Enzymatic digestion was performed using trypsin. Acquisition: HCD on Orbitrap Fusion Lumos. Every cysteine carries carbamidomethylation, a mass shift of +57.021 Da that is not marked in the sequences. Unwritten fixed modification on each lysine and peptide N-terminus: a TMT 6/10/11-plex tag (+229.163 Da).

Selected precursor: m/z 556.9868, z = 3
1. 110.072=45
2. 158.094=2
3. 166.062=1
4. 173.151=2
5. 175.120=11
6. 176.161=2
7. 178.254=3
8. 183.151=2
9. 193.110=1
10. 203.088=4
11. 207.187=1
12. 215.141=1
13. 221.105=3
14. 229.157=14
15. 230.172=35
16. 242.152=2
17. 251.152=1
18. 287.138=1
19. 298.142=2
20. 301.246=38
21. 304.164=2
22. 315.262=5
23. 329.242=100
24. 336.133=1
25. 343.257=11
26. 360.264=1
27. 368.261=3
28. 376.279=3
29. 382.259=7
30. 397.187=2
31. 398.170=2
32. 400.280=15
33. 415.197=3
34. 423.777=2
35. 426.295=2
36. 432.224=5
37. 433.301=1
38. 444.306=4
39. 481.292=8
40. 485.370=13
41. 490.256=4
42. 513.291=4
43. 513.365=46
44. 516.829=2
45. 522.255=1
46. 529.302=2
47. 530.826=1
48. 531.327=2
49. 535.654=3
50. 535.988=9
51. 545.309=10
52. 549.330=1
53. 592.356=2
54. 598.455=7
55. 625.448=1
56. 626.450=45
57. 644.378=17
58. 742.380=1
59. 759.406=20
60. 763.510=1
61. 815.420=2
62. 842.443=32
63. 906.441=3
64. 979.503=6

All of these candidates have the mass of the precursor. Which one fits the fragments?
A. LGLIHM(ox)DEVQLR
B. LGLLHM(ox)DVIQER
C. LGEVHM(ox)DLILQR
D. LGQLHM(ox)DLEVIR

(B)
Looking at matched b and y ions, we get 12 for A, 15 for B, 3 for C and 3 for D.

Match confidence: 99%
Peaks accounted for:
175.12,y(1)
304.16,y(2)
432.22,y(3)
545.31,y(4)
644.38,y(5)
759.41,y(6)
906.44,y(7)
522.26,y(8)++
343.26,b(1)
400.28,b(2)
513.37,b(3)
626.45,b(4)
763.51,b(5)
382.26,b(5)++
513.29,b(7)++
158.09,y(1)-NH3
287.14,y(2)-NH3
415.20,y(3)-NH3
742.38,y(6)-NH3
842.44,y(7)-CH4SO
979.50,y(8)-CH4SO
490.26,y(8)-CH4SO++
315.26,a(1)
485.37,a(3)
598.46,a(4)
535.65,prec-CH4SO+++
242.15,int. IQ
251.15,int. LH
110.07,immonium H
230.17,whole tag